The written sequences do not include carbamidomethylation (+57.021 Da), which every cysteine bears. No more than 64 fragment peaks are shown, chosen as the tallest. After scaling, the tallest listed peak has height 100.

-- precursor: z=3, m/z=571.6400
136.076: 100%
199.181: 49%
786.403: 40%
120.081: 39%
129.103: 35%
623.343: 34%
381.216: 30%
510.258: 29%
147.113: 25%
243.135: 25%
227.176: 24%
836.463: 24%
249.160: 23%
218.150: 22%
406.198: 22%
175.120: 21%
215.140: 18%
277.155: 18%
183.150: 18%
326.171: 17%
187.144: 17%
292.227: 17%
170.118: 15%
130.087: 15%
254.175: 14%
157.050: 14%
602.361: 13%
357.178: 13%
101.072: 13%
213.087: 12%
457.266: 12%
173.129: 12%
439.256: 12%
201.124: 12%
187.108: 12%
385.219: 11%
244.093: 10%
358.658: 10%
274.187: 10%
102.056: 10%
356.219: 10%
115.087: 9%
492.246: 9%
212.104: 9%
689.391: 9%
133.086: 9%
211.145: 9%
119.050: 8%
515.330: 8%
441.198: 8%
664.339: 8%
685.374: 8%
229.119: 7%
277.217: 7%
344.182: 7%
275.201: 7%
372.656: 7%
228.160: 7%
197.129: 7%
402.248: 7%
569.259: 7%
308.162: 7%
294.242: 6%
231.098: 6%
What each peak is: 136.08 is imm(Y); 199.18 is a2; 786.40 is y6; 129.10 is y1-H2O; 623.34 is y5; 381.22 is y3; 510.26 is y4; 147.11 is y1; 243.14 is int LE; 227.18 is b2; 249.16 is int LY-CO; 218.15 is y2; 406.20 is int Q[Deamidated]LY; 215.14 is int TI; 277.16 is int LY; 326.17 is int LET-H2O; 187.14 is int TI-CO; 130.09 is y1-NH3; 213.09 is int ET-H2O; 457.27 is b4; 439.26 is b4-H2O; 201.12 is y2-NH3; 102.06 is imm(E); 356.22 is b3; 492.25 is y4-H2O; 685.37 is b6; 229.12 is int ID; 344.18 is int LET; 197.13 is int TI-H2O; 569.26 is int YLEY; 231.10 is int ET
Candidate peptides:
* LLETIDQ[Deamidated]LYLEYAK | 0.75
* LLETIDQLYLEYAK picked at isotope +1 | 0.25
The 1 Da shift has two readings: isotope or deamidation.
Taxon: Homo sapiens
Neutral mass: 1711.898 Da

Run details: The sample is from Homo sapiens. Conditions of this sample: material: peripheral blood mononuclear cells; treatment: inflammatory stimulation; extract: nuclear proteins; method: Q Exactive LC-MS/MS. Protein cleavage by trypsin. Fragmentation: HCD.